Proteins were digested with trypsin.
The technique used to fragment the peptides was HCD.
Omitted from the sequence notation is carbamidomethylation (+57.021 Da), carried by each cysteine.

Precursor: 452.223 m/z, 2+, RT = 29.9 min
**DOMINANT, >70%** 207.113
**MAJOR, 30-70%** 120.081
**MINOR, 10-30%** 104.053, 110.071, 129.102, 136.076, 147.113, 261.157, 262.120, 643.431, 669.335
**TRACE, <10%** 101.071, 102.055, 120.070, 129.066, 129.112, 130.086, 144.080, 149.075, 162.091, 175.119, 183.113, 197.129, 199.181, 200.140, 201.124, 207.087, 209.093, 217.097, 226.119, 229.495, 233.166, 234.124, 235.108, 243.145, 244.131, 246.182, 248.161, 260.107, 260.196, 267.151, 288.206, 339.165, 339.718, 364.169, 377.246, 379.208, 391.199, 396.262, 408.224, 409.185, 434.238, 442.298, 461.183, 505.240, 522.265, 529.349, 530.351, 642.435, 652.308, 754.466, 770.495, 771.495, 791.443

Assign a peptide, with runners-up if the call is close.
- SFFNFNK, probability 0.99

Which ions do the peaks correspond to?
* 120.08 = imm F
* 129.10 = y1-H2O
* 130.09 = y1-NH3
* 147.11 = y1
* 207.11 = a2
* 217.10 = b2-H2O
* 234.12 = internal FN-CO
* 235.11 = b2
* 243.15 = y2-H2O
* 244.13 = y2-NH3
* 261.16 = y2
* 262.12 = internal FN
* 364.17 = b3-H2O
* 391.20 = y3-NH3
* 408.22 = y3
* 409.19 = internal FFN
* 505.24 = y4-NH3
* 522.27 = y4
* 652.31 = y5-NH3
* 669.34 = y5

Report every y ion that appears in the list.
y1, y2, y3, y4 and y5.

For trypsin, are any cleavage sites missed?
No site was missed.